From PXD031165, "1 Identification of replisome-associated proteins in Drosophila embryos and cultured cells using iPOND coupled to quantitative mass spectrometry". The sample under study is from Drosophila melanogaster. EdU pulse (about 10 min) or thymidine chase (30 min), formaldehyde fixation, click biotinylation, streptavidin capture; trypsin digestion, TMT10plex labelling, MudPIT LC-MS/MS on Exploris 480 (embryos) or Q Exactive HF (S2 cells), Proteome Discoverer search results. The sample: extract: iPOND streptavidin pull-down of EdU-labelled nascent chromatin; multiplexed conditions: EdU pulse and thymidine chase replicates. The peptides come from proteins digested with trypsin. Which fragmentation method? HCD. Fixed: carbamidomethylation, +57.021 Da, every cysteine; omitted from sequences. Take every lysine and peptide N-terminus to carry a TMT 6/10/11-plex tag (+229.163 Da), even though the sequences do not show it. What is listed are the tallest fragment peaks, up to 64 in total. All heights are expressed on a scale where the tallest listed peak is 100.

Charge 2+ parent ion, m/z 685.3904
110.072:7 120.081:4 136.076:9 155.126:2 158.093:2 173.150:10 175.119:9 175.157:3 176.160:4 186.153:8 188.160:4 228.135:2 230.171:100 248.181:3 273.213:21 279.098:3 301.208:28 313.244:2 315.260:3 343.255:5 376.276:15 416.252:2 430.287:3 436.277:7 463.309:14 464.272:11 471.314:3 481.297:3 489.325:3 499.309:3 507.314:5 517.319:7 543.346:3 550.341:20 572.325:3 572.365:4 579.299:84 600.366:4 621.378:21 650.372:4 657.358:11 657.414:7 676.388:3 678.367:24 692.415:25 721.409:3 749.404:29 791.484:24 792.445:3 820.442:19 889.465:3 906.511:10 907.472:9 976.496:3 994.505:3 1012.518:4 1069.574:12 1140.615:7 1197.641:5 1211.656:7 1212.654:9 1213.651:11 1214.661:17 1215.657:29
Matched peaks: {"y1+ +K": 376.276, "y2+ +S": 463.309, "y3+ +S": 550.341, "y4+ +A": 621.378, "y5+ +A": 692.415, "y6+ +V": 791.484, "y7+ +D": 906.511, "y8+ +Y": 1069.574, "b1+ +A": 301.208, "b2+ +Y": 464.272, "b3+ +D": 579.299, "b4+ +V": 678.367, "b5+ +A": 749.404, "b6+ +A": 820.442, "b7+ +S": 907.472, "b8+ +S": 994.505, "b7-H2O+": 889.465, "b8-H2O+": 976.496, "a1+": 273.213, "a2+": 436.277, "a4+": 650.372, "a5+": 721.409, "a6+": 792.445, "precursor-H2O++": 676.388, "internal YD": 279.098, "imm. Y": 136.076, "intact tag": 230.171}
Best match: AYDVAASSK - 99%
Modified residues: only the fixed ones | Theoretical neutral mass: 1368.7655 Da | Explained intensity: 70% | Bonds covered: 8 of 8 | Protein: DNA topoisomerase 2 (Top2, P15348) | Position in protein: 224-232 | Taxon: Drosophila melanogaster | Residues whose order the peaks leave open: none